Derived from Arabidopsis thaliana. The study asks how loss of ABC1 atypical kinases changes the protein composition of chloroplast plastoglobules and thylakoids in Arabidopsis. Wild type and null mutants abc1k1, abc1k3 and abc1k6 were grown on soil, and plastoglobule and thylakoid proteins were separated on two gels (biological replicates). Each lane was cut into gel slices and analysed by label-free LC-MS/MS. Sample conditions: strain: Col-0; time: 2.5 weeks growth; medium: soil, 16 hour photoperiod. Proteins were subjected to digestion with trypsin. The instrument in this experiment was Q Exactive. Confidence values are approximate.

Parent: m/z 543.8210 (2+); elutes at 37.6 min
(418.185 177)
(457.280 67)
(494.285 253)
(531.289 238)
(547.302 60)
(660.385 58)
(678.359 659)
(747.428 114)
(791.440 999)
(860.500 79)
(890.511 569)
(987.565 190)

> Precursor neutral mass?
Using (m/z − 1.00728) × 2, the mass is 1085.627 Da.

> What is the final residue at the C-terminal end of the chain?
R, that is, arginine.

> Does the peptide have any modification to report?
No, none to report.

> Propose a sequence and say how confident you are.
1. VPVLFIAGDR (confident)

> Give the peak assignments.
791.440: y7
678.359: y6
890.511: y8
494.285: y9^2
531.289: y5
987.565: y9
457.280: int PVLF

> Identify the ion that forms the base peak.
The ion at m/z 791.440 is y7, corresponding to the last 7 residues (LFIAGDR), charge 1+.

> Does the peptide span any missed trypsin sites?
No site was missed.